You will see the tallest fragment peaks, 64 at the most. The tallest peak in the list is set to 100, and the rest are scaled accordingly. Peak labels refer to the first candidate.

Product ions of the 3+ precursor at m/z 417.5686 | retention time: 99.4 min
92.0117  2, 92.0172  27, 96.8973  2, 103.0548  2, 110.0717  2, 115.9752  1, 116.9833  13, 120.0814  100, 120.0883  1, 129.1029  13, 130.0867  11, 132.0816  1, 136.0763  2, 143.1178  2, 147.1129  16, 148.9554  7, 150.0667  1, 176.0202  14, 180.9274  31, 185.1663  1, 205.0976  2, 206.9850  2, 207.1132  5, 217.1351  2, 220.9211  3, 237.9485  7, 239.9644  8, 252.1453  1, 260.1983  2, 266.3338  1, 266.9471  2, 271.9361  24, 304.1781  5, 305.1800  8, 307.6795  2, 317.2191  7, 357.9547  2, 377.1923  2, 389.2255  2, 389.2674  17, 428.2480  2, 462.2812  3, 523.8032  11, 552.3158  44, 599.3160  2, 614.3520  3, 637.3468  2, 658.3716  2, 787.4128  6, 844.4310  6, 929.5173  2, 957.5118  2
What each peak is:
- y1 +K, 147.1129
- y2 +L, 260.1983
- y3 +G, 317.2191
- y6 +PAE, 614.3520
- y6 2+, 307.6795
- y9 2+ +YRL, 523.8032
- y10 2+ +G, 552.3158
- b2 +FG, 205.0976
- b5 +YRL, 637.3468
- y1-H2O, 129.1029
- y1-NH3, 130.0867
- y4-H2O, 428.2480
- int(GYR), 377.1923
- imm. F, 120.0814
- imm. Y, 136.0763
Potential peptides:
1) FGYRLPAEGLK 99%
Monoisotopic mass: 1249.6819 Da | Mass error: +1.6 ppm | Source protein: E3 ubiquitin-protein ligase RNF13 (Rnf13, O54965) | Residues: 55-65 | Precursor neutral mass: 1249.684 Da | Order not shown by the fragments: Y3-L5, P6-E8

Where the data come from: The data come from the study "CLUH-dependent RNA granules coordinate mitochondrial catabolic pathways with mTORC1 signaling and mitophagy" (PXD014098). The sample was prepared from Mus musculus. Proteins extracted in 4% SDS, acetone precipitated, reduced/alkylated, LysC/trypsin digested, SDB-RPS StageTip desalted; Easy nLC 1000 with 50 cm C18 column, 240 min gradient, Q Exactive Plus DDA top10 HCD; MaxQuant LFQ. Recorded for this sample: material: primary hepatocytes; genotype: liver-specific Cluh knockout. The proteins underwent trypsin digestion. Fragmentation method: HCD.